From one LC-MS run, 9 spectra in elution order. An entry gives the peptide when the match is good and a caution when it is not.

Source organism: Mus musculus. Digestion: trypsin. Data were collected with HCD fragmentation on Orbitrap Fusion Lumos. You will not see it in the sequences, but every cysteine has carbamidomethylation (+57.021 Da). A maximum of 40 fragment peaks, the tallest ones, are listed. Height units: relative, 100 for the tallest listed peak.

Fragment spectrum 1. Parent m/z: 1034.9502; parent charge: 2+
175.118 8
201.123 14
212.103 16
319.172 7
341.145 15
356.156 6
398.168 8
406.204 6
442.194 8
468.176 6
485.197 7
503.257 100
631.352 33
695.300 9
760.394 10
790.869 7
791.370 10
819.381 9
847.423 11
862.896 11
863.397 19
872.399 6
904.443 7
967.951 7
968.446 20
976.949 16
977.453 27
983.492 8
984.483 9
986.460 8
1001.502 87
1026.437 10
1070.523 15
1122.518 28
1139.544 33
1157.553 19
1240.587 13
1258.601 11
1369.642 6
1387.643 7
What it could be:
  EVSGPNETSS[Phospho]PGSEKPSGSR (98%)
Precursor mass error: +5.4 ppm
Protein: SRC kinase signaling inhibitor 1 (Srcin1, Q9QWI6)
Order taken from the database: E1-S10, G18-S19
Matched peaks:
175.118 8 y1
201.123 14 a2
212.103 16 PN internal
319.172 7 y3
341.145 15 PNE internal
356.156 6 SGPN internal
398.168 8 GPNE internal
406.204 6 y4
442.194 8 PNET internal
468.176 6 unknown
485.197 7 unknown
503.257 100 y5
631.352 33 y6
695.300 9 b7-18
760.394 10 y7
790.869 7 unknown
791.370 10 unknown
819.381 9 unknown
847.423 11 y8
862.896 11 unknown
863.397 19 unknown
872.399 6 unknown
904.443 7 y9
967.951 7 unknown
968.446 20 unknown
976.949 16 unknown
977.453 27 unknown
983.492 8 y10-18
984.483 9 unknown
986.460 8 unknown
1001.502 87 y10
1026.437 10 p-17^2
1070.523 15 y11-98
1122.518 28 unknown
1139.544 33 unknown
1157.553 19 y12-98
1240.587 13 unknown
1258.601 11 y13-98
1369.642 6 unknown
1387.643 7 y14-98

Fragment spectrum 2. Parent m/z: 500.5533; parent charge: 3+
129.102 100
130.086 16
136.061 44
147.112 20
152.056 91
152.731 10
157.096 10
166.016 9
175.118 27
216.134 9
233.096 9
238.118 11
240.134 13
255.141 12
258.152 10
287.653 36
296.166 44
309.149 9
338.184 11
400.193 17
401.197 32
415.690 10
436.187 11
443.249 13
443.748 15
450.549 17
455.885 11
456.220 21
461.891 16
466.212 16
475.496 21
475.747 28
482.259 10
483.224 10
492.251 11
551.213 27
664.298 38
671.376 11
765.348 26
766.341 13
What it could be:
  KSAPSS[Phospho]PTLDCEK (90%)
  KSAPS[Phospho]SPTLDCEK (10%)
These differ only in where the modification sits.
Precursor mass error: +0.4 ppm
Protein: Nuclear distribution protein nudE-like 1 (Ndel1, Q9ERR1)
Order taken from the database: K1-S2, A3-P7, C11-E12
Matched peaks (first sequence):
129.102 100 y1-18
130.086 16 y1-17
136.061 44 unknown
147.112 20 y1
152.056 91 unknown
152.731 10 unknown
157.096 10 unknown
166.016 9 unknown
175.118 27 unknown
216.134 9 b2
233.096 9 unknown
238.118 11 unknown
240.134 13 unknown
255.141 12 unknown
258.152 10 unknown
287.653 36 unknown
296.166 44 unknown
309.149 9 unknown
338.184 11 unknown
400.193 17 unknown
401.197 32 unknown
415.690 10 unknown
436.187 11 y3
443.249 13 unknown
443.748 15 unknown
450.549 17 unknown
455.885 11 unknown
456.220 21 unknown
461.891 16 unknown
466.212 16 unknown
475.496 21 unknown
475.747 28 unknown
482.259 10 unknown
483.224 10 unknown
492.251 11 unknown
551.213 27 y4
664.298 38 y5
671.376 11 unknown
765.348 26 y6
766.341 13 unknown

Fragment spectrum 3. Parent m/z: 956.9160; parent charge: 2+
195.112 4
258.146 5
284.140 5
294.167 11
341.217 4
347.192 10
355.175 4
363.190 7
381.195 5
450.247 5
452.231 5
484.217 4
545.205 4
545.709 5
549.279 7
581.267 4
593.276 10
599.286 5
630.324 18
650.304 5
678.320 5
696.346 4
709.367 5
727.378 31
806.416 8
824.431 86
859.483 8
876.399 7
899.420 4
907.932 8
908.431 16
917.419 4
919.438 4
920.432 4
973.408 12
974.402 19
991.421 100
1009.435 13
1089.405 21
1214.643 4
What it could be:
  RHS[Phospho]TEGPEDPPPWAEK (50%)
  RHST[Phospho]EGPEDPPPWAEK (45%)
These differ only in where the modification sits.
Protein: Ankyrin repeat domain 34A (Ankrd34a, B2RW11)
Matched peaks (first sequence):
195.112 4 PP internal
258.146 5 y2-18
284.140 5 PW internal
294.167 11 b2
341.217 4 unknown
347.192 10 y3
355.175 4 PWA internal
363.190 7 b3-98
381.195 5 PPW internal
450.247 5 unknown
452.231 5 PPWA internal
484.217 4 PWAE internal
545.205 4 b9^2
545.709 5 b9^2+i
549.279 7 PPPWA internal
581.267 4 unknown
593.276 10 b5-98
599.286 5 unknown
630.324 18 y5
650.304 5 b6-98
678.320 5 unknown
696.346 4 unknown
709.367 5 y6-18
727.378 31 y6
806.416 8 y7-18
824.431 86 y7
859.483 8 unknown
876.399 7 b8-98
899.420 4 unknown
907.932 8 p-98^2
908.431 16 p-98^2+i
917.419 4 unknown
919.438 4 unknown
920.432 4 unknown
973.408 12 unknown
974.402 19 unknown
991.421 100 b9-98
1009.435 13 unknown
1089.405 21 b9
1214.643 4 unknown

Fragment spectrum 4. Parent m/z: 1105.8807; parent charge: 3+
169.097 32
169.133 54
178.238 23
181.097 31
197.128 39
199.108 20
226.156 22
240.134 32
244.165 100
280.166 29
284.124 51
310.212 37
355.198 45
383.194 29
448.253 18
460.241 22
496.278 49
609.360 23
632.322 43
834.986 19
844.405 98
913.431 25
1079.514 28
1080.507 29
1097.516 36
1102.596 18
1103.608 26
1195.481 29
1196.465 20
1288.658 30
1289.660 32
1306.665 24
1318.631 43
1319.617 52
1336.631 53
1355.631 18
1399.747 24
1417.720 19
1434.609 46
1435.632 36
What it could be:
  ADPVLLNNHSNLKPAPTVPAAPSS[Phospho]PDATSEPK (80%)
  ADPVLLNNHSNLKPAPTVPAAPS[Phospho]SPDATSEPK (5%)
These differ only in where the modification sits.
Protein: Cell cycle exit and neuronal differentiation protein 1 (Cend1, Q9JKC6)
Matched peaks (first sequence):
169.097 32 PA internal
169.133 54 PV-28 internal
178.238 23 unknown
181.097 31 PT-18 internal
197.128 39 PV internal
199.108 20 PT internal
226.156 22 y2-18
240.134 32 PAA internal
244.165 100 y2
280.166 29 unknown
284.124 51 b3
310.212 37 PVL internal
355.198 45 y3-18
383.194 29 b4
448.253 18 unknown
460.241 22 y4
496.278 49 b5
609.360 23 b6
632.322 43 y6
834.986 19 unknown
844.405 98 y8
913.431 25 y9-98
1079.514 28 unknown
1080.507 29 unknown
1097.516 36 y11-98
1102.596 18 unknown
1103.608 26 unknown
1195.481 29 y11
1196.465 20 unknown
1288.658 30 b12
1289.660 32 b12+i
1306.665 24 unknown
1318.631 43 unknown
1319.617 52 unknown
1336.631 53 y14-98
1355.631 18 unknown
1399.747 24 b13-17
1417.720 19 unknown
1434.609 46 y14
1435.632 36 unknown

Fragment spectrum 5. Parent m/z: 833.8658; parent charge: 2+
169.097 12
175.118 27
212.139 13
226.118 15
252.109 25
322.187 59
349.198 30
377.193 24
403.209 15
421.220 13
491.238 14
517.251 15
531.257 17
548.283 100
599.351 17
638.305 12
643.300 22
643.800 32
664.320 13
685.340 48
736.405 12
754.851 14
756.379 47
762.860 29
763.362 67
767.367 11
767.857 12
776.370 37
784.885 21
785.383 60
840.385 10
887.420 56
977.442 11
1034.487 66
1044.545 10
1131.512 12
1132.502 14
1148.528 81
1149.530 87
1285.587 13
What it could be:
  TS[Phospho]IHNFMAHPEFR (60%)
  T[Phospho]SIHNFMAHPEFR (35%)
These differ only in where the modification sits.
Protein: Plasma membrane calcium-transporting ATPase 2 (Atp2b2, Q9R0K7)
Matched peaks (first sequence):
169.097 12 unknown
175.118 27 y1
212.139 13 unknown
226.118 15 unknown
252.109 25 HN internal
322.187 59 y2
349.198 30 unknown
377.193 24 unknown
403.209 15 unknown
421.220 13 b4-98
491.238 14 unknown
517.251 15 unknown
531.257 17 y4-17
548.283 100 y4
599.351 17 unknown
638.305 12 unknown
643.300 22 y10^2
643.800 32 y10^2+i
664.320 13 unknown
685.340 48 y5
736.405 12 unknown
754.851 14 unknown
756.379 47 y6
762.860 29 unknown
763.362 67 unknown
767.367 11 unknown
767.857 12 unknown
776.370 37 unknown
784.885 21 unknown
785.383 60 unknown
840.385 10 unknown
887.420 56 y7
977.442 11 unknown
1034.487 66 y8
1044.545 10 unknown
1131.512 12 y9-17
1132.502 14 unknown
1148.528 81 y9
1149.530 87 y9+i
1285.587 13 y10

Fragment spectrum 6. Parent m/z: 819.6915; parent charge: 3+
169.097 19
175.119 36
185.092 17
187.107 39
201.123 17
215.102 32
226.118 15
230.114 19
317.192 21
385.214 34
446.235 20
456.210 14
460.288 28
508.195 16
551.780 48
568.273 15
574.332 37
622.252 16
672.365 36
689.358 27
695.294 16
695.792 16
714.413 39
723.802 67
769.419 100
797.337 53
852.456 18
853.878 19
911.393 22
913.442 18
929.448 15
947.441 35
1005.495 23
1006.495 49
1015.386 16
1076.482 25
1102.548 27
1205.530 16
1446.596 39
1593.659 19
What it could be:
  DVATS[Phospho]PISPTENNTT[Phospho]PPDALTR (40%)
  DVATSPIS[Phospho]PTENNTT[Phospho]PPDALTR (20%)
  DVAT[Phospho]SPISPTENNTT[Phospho]PPDALTR (5%)
  DVATS[Phospho]PIS[Phospho]PTENNTTPPDALTR (5%)
  something unlisted (30%)
These differ only in where the modification sits.
Matched peaks (first sequence):
169.097 19 unknown
175.119 36 y1
185.092 17 unknown
187.107 39 a2
201.123 17 unknown
215.102 32 b2
226.118 15 unknown
230.114 19 unknown
317.192 21 unknown
385.214 34 y7^2
446.235 20 unknown
456.210 14 b5-98
460.288 28 y4
508.195 16 unknown
551.780 48 unknown
568.273 15 unknown
574.332 37 unknown
622.252 16 unknown
672.365 36 y6
689.358 27 unknown
695.294 16 unknown
695.792 16 unknown
714.413 39 unknown
723.802 67 unknown
769.419 100 y7
797.337 53 unknown
852.456 18 y8-98
853.878 19 unknown
911.393 22 unknown
913.442 18 unknown
929.448 15 unknown
947.441 35 unknown
1005.495 23 unknown
1006.495 49 unknown
1015.386 16 unknown
1076.482 25 unknown
1102.548 27 unknown
1205.530 16 unknown
1446.596 39 unknown
1593.659 19 unknown

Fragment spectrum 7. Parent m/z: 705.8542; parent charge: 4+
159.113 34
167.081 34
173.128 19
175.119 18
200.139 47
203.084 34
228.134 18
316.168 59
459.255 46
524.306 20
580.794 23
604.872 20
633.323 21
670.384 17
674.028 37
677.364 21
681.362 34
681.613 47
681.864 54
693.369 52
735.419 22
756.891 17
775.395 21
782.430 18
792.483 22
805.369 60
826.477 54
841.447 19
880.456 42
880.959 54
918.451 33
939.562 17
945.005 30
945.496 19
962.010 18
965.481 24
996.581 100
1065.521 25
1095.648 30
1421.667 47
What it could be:
  S[Phospho]ISKDSLASNIIHLTPQNQPHPSAGK (35%)
  SISKDS[Phospho]LASNIIHLTPQNQPHPSAGK (5%)
  SISKDSLAS[Phospho]NIIHLTPQNQPHPSAGK (5%)
  something unlisted (55%)
These differ only in where the modification sits.
Matched peaks (first sequence):
159.113 34 unknown
167.081 34 unknown
173.128 19 unknown
175.119 18 unknown
200.139 47 unknown
203.084 34 unknown
228.134 18 unknown
316.168 59 unknown
459.255 46 y5
524.306 20 unknown
580.794 23 y11^2
604.872 20 unknown
633.323 21 unknown
670.384 17 unknown
674.028 37 unknown
677.364 21 unknown
681.362 34 p-98^4
681.613 47 p-98^4+i
681.864 54 p-98^4+2i
693.369 52 y7
735.419 22 unknown
756.891 17 unknown
775.395 21 unknown
782.430 18 unknown
792.483 22 unknown
805.369 60 unknown
826.477 54 unknown
841.447 19 unknown
880.456 42 unknown
880.959 54 unknown
918.451 33 y9-17
939.562 17 unknown
945.005 30 unknown
945.496 19 unknown
962.010 18 unknown
965.481 24 unknown
996.581 100 unknown
1065.521 25 unknown
1095.648 30 unknown
1421.667 47 unknown
Probably co-isolated: MALVGLGVSHSVLK (2+, m/z 705.91): 203.084 b2 | 316.168 b3 | 670.384 y6 | 826.477 y8 | 939.562 y9 | 996.581 y10 | 1095.648 y11

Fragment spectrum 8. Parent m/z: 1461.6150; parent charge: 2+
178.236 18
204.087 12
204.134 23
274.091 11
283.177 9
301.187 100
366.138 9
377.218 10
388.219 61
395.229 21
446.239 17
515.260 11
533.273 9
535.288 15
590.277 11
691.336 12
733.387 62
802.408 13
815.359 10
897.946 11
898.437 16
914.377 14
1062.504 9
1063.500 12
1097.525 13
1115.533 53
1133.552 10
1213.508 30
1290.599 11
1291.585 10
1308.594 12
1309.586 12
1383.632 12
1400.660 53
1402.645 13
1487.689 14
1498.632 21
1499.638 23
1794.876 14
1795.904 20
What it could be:
  GYSYFTGSS[Phospho]PPLSPSTPSES[Phospho]PTFSPGK (40%)
  GYS[Phospho]YFTGSSPPLSPSTPSES[Phospho]PTFSPGK (20%)
  GYSYFTGS[Phospho]SPPLSPSTPSES[Phospho]PTFSPGK (10%)
  GYSYFT[Phospho]GSSPPLSPSTPSES[Phospho]PTFSPGK (10%)
  something unlisted (20%)
These differ only in where the modification sits.
Matched peaks (first sequence):
178.236 18 unknown
204.087 12 unknown
204.134 23 y2
274.091 11 unknown
283.177 9 y3-18
301.187 100 y3
366.138 9 unknown
377.218 10 unknown
388.219 61 y4
395.229 21 PPLS internal
446.239 17 unknown
515.260 11 unknown
533.273 9 unknown
535.288 15 y5
590.277 11 unknown
691.336 12 unknown
733.387 62 y7
802.408 13 y8-98
815.359 10 unknown
897.946 11 y18-98^2
898.437 16 unknown
914.377 14 unknown
1062.504 9 unknown
1063.500 12 unknown
1097.525 13 unknown
1115.533 53 y11-98
1133.552 10 unknown
1213.508 30 y11
1290.599 11 unknown
1291.585 10 unknown
1308.594 12 unknown
1309.586 12 unknown
1383.632 12 unknown
1400.660 53 y14-98
1402.645 13 unknown
1487.689 14 y15-98
1498.632 21 y14
1499.638 23 y14+i
1794.876 14 y18-98
1795.904 20 unknown

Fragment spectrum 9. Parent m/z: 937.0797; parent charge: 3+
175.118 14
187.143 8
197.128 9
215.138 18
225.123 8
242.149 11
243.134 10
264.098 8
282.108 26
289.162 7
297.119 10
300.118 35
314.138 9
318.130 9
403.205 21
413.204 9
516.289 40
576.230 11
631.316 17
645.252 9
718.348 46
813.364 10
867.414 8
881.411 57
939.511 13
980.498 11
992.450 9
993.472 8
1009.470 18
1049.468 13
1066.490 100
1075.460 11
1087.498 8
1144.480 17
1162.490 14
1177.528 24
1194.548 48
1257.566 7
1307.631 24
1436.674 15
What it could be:
  [Acetyl]-SSTLS[Phospho]PTDFDSLEIQGQYSDINNR (80%)
  [Acetyl]-SSTLSPT[Phospho]DFDSLEIQGQYSDINNR (10%)
These differ only in where the modification sits.
Protein: Spectrin beta chain (Sptbn2, Q68FG2)
Matched peaks (first sequence):
175.118 14 y1
187.143 8 TL-28 internal
197.128 9 TL-18 internal
215.138 18 TL internal
225.123 8 LE-18 internal
242.149 11 IQ internal
243.134 10 LE internal
264.098 8 unknown
282.108 26 unknown
289.162 7 y2
297.119 10 unknown
300.118 35 b3-18
314.138 9 unknown
318.130 9 b3
403.205 21 y3
413.204 9 b4-18
516.289 40 y4
576.230 11 PTDFD internal
631.316 17 y5
645.252 9 unknown
718.348 46 y6
813.364 10 b8-98
867.414 8 y15-18^2
881.411 57 y7
939.511 13 unknown
980.498 11 unknown
992.450 9 y8-17
993.472 8 unknown
1009.470 18 y8
1049.468 13 y9-17
1066.490 100 y9
1075.460 11 b10-98
1087.498 8 unknown
1144.480 17 unknown
1162.490 14 b11-98
1177.528 24 y10-17
1194.548 48 y10
1257.566 7 unknown
1307.631 24 y11
1436.674 15 y12